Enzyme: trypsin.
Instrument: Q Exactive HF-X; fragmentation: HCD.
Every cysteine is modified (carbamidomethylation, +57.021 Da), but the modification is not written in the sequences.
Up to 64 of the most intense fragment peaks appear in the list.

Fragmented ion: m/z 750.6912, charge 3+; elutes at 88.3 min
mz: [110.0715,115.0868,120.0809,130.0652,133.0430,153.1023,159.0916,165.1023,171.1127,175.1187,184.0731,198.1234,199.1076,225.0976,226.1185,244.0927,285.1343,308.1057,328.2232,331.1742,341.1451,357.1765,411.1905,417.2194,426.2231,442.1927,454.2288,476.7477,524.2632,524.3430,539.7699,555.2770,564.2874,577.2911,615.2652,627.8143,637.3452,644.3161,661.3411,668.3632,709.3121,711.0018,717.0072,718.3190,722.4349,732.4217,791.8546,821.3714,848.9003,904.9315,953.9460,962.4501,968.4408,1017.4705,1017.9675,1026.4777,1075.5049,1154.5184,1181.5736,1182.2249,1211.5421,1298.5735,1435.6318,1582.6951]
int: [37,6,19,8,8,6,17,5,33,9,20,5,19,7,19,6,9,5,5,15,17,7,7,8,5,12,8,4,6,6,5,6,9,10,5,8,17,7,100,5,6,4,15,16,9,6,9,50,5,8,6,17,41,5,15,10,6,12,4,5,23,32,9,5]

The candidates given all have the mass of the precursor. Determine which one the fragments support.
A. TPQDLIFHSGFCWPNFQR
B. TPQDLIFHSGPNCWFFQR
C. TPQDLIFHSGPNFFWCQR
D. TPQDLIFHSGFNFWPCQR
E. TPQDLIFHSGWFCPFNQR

Answer: E (TPQDLIFHSGWFCPFNQR). Series b and y, matched ions: 19 for A, 16 for B, 16 for C, 16 for D and 23 for E.

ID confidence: confident, 99%
Fragment assignments: imm H at 110.0715, imm F at 120.0809, imm C(cam) at 133.0430, imm W at 159.0916, a2 at 171.1127, y1 at 175.1187, internal PQ-CO at 198.1234, b2 at 199.1076, internal HS at 225.0976, internal PQ at 226.1185, internal QD at 244.0927, internal FH at 285.1343, internal FC at 308.1057, y5(2+) at 331.1742, internal PQD at 341.1451, internal QDL at 357.1765, y6(2+) at 411.1905, y3 at 417.2194, b4 at 442.1927, internal PQDL at 454.2288, b8(2+) at 476.7477, b10-H2O(2+) at 539.7699, b5 at 555.2770, y4 at 564.2874, y5-NH3 at 644.3161, y5 at 661.3411, b6 at 668.3632, y11-H2O(2+) at 709.3121, y17(3+) at 717.0072, y11(2+) at 718.3190, y12(2+) at 791.8546, y6 at 821.3714, y14(2+) at 904.9315, y15-NH3(2+) at 953.9460, y15(2+) at 962.4501, y7 at 968.4408, y16-H2O(2+) at 1017.4705, y16-NH3(2+) at 1017.9675, y16(2+) at 1026.4777, y8 at 1154.5184, y9 at 1211.5421, y10 at 1298.5735, y11 at 1435.6318, y12 at 1582.6951